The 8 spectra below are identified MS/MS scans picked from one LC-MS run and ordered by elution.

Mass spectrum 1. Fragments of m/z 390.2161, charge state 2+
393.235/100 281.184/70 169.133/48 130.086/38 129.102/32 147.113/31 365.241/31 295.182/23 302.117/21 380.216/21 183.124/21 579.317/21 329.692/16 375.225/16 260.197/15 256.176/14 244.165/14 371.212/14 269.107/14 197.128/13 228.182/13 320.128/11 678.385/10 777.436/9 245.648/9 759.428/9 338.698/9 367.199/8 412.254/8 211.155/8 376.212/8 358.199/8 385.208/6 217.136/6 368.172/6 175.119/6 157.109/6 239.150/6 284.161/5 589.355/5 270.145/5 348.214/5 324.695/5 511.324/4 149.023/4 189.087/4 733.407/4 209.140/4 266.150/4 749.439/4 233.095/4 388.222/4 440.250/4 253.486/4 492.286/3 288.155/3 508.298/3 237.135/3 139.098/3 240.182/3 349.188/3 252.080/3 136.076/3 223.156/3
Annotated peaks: 147.113 = y1+ | 244.165 = y2+ | 412.254 = y4+ | 511.324 = y5+ | 324.695 = y6++ | 269.107 = b2+ | 368.172 = b3+ | 129.102 = y1-H2O+ | 130.086 = y1-NH3+
First choice: MHVPAPK
Confidence: fairly high, 90%
Not ruled out: nothing close
Formula: C35H58N10O8S
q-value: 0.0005
Looks chimeric with: RVHPVSTMIK/3 at m/z 389.89, with 256.176 = b2+ | 260.197 = y2+ | 393.235 = b3+ | 492.286 = y4+ | 579.317 = y5+ | 589.355 = b5+ | 678.385 = y6+ | 777.436 = b7+

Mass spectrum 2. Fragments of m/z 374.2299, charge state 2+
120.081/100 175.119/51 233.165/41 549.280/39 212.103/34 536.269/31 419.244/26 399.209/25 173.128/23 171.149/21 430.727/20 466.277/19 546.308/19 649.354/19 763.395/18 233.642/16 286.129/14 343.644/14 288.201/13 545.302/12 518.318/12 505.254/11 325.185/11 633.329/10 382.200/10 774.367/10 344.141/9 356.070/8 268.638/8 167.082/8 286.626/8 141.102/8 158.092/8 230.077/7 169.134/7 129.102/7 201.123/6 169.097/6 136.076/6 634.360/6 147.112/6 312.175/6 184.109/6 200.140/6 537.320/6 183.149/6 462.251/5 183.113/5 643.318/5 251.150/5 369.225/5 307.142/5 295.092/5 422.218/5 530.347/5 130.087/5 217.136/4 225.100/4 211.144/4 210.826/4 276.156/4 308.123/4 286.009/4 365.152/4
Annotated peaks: 175.119 = y1+ | 369.225 = y3+ | 466.277 = y4+ | 233.642 = y4++ | 537.320 = y5+ | 634.360 = y6+ | 211.144 = b2+ | 158.092 = y1-NH3+ | 183.149 = a2+
First choice: LPAPPPR
Confidence: fairly high, 90%
Not ruled out: nothing close
Formula: C35H58N10O8
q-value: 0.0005

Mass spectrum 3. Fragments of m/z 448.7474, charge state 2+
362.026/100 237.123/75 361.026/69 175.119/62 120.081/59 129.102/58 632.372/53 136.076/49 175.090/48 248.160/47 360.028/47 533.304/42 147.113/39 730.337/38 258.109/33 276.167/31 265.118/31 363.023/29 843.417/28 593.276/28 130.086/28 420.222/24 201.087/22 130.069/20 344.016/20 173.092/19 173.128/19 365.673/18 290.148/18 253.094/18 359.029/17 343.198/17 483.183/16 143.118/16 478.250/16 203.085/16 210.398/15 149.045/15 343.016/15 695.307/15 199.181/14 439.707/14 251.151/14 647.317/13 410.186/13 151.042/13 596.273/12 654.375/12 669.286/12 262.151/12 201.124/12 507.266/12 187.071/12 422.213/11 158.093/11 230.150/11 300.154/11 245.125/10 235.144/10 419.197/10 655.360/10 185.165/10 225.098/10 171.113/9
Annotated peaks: 175.119 = y1+ | 262.151 = y2+ | 420.222 = y4+ | 533.304 = y5+ | 632.372 = y6+ | 265.118 = b2+ | 158.093 = y1-NH3+ | 245.125 = y2-NH3+ | 237.123 = a2+ | 136.076 = imm. Y
First choice: TYVISASR
Confidence: high, 98%
Not ruled out: nothing close
Formula: C39H65N11O13
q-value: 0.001

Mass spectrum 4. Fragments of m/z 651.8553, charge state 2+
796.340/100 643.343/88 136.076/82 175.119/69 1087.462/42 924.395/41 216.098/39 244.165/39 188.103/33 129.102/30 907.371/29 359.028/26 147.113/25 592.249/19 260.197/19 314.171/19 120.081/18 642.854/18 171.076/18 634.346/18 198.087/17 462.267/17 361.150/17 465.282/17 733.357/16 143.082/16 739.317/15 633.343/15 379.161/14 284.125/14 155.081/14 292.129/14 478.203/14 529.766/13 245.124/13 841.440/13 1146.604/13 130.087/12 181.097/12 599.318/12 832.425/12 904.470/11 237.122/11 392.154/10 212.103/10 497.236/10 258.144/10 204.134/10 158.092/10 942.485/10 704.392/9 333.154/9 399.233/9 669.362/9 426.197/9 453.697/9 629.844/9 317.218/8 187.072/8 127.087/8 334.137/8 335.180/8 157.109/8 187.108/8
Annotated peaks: 175.119 = y1+ | 462.267 = y4+ | 704.392 = y6+ | 904.470 = y8+ | 1146.604 = y10+ | 399.233 = b3+ | 599.318 = b5+ | 841.440 = b7+ | 942.485 = b8+ | 157.109 = y1-H2O+ | 158.092 = y1-NH3+ | 245.124 = y2-NH3+ | 642.854 = precursor-H2O++ | 643.343 = precursor-NH3++ | 314.171 = int(LEA)
First choice: RLEAELETVSR
Confidence: high, 99%
Not ruled out: nothing close
Formula: C54H95N17O20
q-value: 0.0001

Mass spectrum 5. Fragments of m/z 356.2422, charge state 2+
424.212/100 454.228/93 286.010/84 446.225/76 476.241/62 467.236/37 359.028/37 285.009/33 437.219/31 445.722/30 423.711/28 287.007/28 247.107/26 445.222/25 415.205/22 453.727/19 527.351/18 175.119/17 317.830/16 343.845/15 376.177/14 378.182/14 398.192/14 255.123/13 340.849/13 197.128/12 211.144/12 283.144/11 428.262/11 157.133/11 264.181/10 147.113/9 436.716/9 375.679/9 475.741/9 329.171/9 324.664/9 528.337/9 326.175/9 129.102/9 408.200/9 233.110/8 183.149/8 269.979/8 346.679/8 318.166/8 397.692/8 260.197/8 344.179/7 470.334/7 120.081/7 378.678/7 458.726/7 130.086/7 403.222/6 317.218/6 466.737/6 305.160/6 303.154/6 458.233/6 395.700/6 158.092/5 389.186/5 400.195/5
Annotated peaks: 147.113 = y1+ | 260.197 = y2+ | 317.218 = y3+ | 527.351 = y5+ | 264.181 = y5++ | 129.102 = y1-H2O+ | 130.086 = y1-NH3+ | 157.133 = a2+
First choice: LAPLGLK
Confidence: fairly high, 90%
Not ruled out: nothing close
Formula: C34H62N8O8
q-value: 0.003

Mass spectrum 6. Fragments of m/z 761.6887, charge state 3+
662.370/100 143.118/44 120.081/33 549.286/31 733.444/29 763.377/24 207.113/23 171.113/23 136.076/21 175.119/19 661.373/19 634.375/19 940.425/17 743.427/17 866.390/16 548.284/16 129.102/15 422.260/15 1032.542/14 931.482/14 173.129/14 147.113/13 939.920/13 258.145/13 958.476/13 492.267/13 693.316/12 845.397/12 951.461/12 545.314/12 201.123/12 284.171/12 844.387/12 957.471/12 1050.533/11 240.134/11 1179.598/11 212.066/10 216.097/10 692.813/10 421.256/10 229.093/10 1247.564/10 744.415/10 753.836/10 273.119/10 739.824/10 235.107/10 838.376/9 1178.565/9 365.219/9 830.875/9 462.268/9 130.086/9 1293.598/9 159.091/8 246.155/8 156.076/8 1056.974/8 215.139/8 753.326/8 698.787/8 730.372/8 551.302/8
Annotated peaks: 147.113 = y1+ | 284.171 = y2+ | 1247.564 = y10+ | 692.813 = y11++ | 830.875 = y13++ | 866.390 = y14++ | 939.920 = y15++ | 1056.974 = y17++ | 171.113 = b2+ | 258.145 = b3+ | 129.102 = y1-H2O+ | 130.086 = y1-NH3+ | 240.134 = b3-H2O+ | 143.118 = a2+ | 120.081 = imm. F | 136.076 = imm. Y | 693.316 = y11++ M+1 | 940.425 = y15++ M+1
First choice: GLSFFAFEHSEEYQQAQHK
Confidence: high, 99%
Not ruled out: nothing close
Formula: C104H143N27O32
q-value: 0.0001

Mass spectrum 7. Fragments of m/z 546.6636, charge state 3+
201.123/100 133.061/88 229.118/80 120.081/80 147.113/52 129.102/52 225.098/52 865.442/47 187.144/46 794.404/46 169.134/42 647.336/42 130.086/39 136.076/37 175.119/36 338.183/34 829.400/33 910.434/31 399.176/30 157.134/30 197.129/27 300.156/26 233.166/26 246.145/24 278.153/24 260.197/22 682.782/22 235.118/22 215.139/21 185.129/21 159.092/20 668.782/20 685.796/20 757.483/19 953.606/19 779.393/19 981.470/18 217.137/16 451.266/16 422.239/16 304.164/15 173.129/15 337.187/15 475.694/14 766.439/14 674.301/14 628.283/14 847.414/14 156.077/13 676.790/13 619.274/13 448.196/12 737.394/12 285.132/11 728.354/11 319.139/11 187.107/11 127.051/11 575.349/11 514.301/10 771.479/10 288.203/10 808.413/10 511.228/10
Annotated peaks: 147.113 = y1+ | 260.197 = y2+ | 187.144 = y3++ | 757.483 = y7+ | 953.606 = y9+ | 225.098 = b2+ | 338.183 = b3+ | 451.266 = b4+ | 129.102 = y1-H2O+ | 130.086 = y1-NH3+
First choice: SHILPHPVVVADLLK
Confidence: high, 99%
Not ruled out: nothing close
Formula: C77H128N20O19
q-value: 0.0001

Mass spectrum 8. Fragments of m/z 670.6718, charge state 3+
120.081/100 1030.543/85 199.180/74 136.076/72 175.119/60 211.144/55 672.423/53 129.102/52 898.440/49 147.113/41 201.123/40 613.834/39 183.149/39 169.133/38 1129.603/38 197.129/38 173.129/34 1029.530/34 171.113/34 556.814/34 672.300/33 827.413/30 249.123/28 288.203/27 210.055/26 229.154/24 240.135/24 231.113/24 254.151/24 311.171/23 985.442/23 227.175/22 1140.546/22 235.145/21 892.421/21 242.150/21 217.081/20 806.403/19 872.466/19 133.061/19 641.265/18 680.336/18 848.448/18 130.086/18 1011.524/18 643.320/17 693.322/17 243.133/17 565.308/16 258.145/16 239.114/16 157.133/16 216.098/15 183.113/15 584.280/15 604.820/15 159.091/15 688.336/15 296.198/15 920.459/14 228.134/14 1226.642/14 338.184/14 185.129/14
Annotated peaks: 147.113 = y1+ | 693.322 = y6+ | 806.403 = y7+ | 688.336 = y12++ | 892.421 = y16++ | 227.175 = b2+ | 129.102 = y1-H2O+ | 130.086 = y1-NH3+ | 201.123 = y2-NH3+ | 199.180 = a2+ | 120.081 = imm. F | 136.076 = imm. Y
First choice: LLGYSTHADFVLEMNTAK
Confidence: fairly high, 90%
Not ruled out: nothing close
Formula: C90H140N22O28S
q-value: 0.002

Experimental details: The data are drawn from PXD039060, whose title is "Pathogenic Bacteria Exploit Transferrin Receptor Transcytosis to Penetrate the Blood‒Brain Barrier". This one is from Homo sapiens. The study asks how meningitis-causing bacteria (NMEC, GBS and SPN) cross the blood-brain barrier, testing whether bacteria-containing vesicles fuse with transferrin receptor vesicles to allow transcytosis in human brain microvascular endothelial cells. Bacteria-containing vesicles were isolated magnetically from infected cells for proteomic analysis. The sample: strain: HBMEC (human brain microvascular endothelial cells). Proteins were digested with trypsin. The measurements used Q Exactive HF as the mass spectrometer and HCD for fragmentation.